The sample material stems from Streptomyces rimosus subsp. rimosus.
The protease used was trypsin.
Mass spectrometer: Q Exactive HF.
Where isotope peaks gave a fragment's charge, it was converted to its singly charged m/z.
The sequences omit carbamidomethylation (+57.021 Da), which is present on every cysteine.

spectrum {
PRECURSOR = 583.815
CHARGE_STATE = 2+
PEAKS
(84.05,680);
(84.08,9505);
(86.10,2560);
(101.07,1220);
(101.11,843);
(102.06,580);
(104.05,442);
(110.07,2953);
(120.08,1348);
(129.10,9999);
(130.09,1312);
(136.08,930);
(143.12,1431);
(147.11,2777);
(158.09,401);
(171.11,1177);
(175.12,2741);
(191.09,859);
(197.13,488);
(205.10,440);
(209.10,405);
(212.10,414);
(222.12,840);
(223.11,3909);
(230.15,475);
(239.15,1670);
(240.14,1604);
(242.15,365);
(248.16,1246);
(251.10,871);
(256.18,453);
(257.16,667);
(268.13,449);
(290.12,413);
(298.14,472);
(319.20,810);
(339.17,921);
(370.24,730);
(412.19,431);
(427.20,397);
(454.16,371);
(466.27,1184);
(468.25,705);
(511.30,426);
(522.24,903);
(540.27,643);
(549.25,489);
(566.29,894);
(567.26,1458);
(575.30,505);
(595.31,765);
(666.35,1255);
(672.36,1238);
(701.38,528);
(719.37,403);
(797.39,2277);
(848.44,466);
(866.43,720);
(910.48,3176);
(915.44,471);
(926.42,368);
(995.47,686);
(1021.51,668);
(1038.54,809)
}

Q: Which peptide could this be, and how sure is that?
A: KQIMAEFATK
Probability: 0.99

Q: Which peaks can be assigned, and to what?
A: 84.05 [imm E-H2O] | 84.08 [imm K-NH3] | 86.10 [imm L/I] | 101.07 [imm Q] | 101.11 [a1] | 102.06 [imm E] | 104.05 [imm M] | 120.08 [imm F] | 129.10 [y1-H2O] | 130.09 [y1-NH3] | 147.11 [y1] | 230.15 [y2-H2O] | 239.15 [b2-H2O] | 240.14 [b2-NH3] | 248.16 [y2] | 257.16 [b2] | 319.20 [y3] | 370.24 [b3] | 466.27 [y4] | 575.30 [p-NH3²⁺] | 595.31 [y5] | 666.35 [y6] | 701.38 [b6] | 797.39 [y7] | 848.44 [b7] | 910.48 [y8] | 1021.51 [y9-NH3] | 1038.54 [y9]

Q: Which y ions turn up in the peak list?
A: y1, y2, y3, y4, y5, y6, y7, y8 and y9.

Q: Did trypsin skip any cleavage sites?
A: Count: 1. Location: after K1.

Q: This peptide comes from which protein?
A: Small ribosomal subunit protein uS15 (rpsO, A0ABY3YX42), residues 9 to 18.

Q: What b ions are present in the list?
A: b2, b3, b6 and b7.